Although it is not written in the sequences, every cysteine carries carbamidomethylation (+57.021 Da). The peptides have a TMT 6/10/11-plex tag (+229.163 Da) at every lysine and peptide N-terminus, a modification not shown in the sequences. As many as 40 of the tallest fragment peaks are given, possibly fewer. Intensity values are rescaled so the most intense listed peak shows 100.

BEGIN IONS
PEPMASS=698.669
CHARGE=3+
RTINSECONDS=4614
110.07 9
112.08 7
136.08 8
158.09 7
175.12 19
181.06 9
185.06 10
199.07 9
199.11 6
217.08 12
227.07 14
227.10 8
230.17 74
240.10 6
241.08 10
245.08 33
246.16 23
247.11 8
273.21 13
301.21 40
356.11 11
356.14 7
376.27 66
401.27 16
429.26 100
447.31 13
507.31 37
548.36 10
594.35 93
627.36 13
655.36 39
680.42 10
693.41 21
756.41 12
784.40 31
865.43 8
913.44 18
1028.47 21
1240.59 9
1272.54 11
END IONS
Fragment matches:
  199.11 PE-CO internal
  217.08 ED-CO internal
  227.07 ED-H2O internal
  227.10 PE internal
  230.17 cleaved tag
  245.08 ED internal
  273.21 a1
  301.21 b1
  356.14 PEE internal
  376.27 y1
  401.27 a2
  429.26 b2
  507.31 y2
  594.35 y3
  627.36 a4
  655.36 b4
  693.41 y4
  756.41 a5
  784.40 b5
  913.44 b6
  1028.47 b7
  1272.54 b9
Assignment: AQPEEEDEDEVSMK - 99%
Molecular formula: C81[13C]8H142N18[15N]2O35S
Monoisotopic mass: 2092.9876 Da
Protein match: FK506-binding protein 15 (FKBP15, Q5T1M5)
Observed mass: 2092.985 Da

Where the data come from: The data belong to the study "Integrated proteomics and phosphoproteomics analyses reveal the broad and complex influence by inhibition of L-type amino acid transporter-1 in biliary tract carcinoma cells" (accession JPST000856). Sample origin: Homo sapiens. Four biliary tract cancer cell lines were treated with the LAT1-specific inhibitor JPH203 to examine changes in protein expression and phosphorylation signalling. Treated and control samples of each cell line were labelled with tandem mass tags and analysed as whole proteome and as IMAC-enriched phosphoproteome, each labelled set split into several fractions. Proteolytic enzyme: trypsin. These spectra were measured on Q Exactive.